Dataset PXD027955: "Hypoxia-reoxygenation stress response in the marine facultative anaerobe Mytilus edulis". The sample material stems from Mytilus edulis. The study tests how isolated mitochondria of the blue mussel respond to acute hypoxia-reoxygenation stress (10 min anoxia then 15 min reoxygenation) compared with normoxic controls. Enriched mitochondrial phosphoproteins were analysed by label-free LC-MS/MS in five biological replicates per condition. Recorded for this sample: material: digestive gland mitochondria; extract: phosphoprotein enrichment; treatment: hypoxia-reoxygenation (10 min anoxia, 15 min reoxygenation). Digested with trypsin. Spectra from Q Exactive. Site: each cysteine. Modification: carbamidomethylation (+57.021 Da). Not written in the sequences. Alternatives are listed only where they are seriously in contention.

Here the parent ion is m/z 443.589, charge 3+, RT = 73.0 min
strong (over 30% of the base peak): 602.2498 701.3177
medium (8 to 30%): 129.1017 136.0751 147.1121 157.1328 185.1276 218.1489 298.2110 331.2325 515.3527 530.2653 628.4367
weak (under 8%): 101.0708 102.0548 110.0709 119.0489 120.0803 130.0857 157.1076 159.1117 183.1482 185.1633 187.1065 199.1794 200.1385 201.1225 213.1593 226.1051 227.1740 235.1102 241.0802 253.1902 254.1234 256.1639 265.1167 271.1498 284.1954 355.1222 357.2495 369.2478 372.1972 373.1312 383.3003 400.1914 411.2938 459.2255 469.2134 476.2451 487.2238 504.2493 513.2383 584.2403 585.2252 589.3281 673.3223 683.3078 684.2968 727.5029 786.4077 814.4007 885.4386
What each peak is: [(102.0548, "immonium E"), (129.1017, "y1-H2O+"), (130.0857, "y1-NH3+"), (147.1121, "y1+"), (157.1328, "int IA-CO"), (185.1276, "int IA"), (185.1633, "int VI-CO"), (199.1794, "int II-CO"), (200.1385, "y2-H2O+"), (201.1225, "y2-NH3+"), (213.1593, "int VI"), (218.1489, "y2+"), (227.1740, "int II"), (235.1102, "b4-H2O++"), (254.1234, "b2-NH3+"), (271.1498, "b2+"), (284.1954, "int VIA"), (298.2110, "int IAI"), (331.2325, "y3+"), (369.2478, "int AIIA"), (372.1972, "a3+"), (400.1914, "b3+"), (411.2938, "int IAII"), (459.2255, "a4+"), (469.2134, "b4-H2O+"), (487.2238, "b4+"), (515.3527, "y5+"), (584.2403, "b5-H2O+"), (585.2252, "b5-NH3+"), (602.2498, "b5+"), (628.4367, "y6+"), (673.3223, "a6+"), (683.3078, "b6-H2O+"), (684.2968, "b6-NH3+"), (701.3177, "b6+"), (727.5029, "y7+"), (786.4077, "a7+"), (814.4007, "b7+"), (885.4386, "b8+")]
Shortlist:
  RNESDVIAIIAK [99%]
Mods: none
Elemental formula: C57H101N17O19
Theoretical neutral mass: 1327.7460 Da
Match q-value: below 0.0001
Order taken from the database: R1-N2